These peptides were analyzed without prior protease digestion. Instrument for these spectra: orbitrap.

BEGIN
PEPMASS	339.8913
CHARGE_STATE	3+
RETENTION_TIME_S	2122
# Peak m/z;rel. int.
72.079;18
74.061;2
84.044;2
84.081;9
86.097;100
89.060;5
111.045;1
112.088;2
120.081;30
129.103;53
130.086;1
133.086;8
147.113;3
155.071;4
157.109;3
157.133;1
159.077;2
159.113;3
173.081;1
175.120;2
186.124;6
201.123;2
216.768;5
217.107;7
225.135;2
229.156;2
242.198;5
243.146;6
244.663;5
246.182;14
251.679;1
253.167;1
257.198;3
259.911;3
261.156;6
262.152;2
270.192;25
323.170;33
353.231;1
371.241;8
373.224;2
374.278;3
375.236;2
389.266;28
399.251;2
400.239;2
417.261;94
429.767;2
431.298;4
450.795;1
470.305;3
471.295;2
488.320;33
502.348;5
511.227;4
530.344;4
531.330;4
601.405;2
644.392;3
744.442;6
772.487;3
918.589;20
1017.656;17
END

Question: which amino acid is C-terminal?
Valine, i.e. V.

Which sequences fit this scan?
- RLFIGGKKV [0.99]

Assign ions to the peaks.
Imm-V at 72.079, Imm-K-NH3 at 84.081, Imm-L/I at 86.097, Imm-R-NH3 at 112.088, Imm-F at 120.081, internal GK at 186.124, y2-NH3 at 229.156, a2 at 242.198, internal GGK at 243.146, y5^2 at 244.663, y2 at 246.182, b2-NH3 at 253.167, internal KK at 257.198, b2 at 270.192, internal GGKK at 371.241, y3 at 374.278, a3 at 389.266, b3-H2O at 399.251, b3-NH3 at 400.239, b3 at 417.261, y4 at 431.298, b8^2 at 450.795, y5-NH3 at 471.295, y5 at 488.320, a4 at 502.348, b4 at 530.344, y6 at 601.405, b6 at 644.392, b7 at 772.487, precursor at 1017.656

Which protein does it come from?
Ceramide glucosyltransferase (UGCG, Q16739), residues 111 to 119.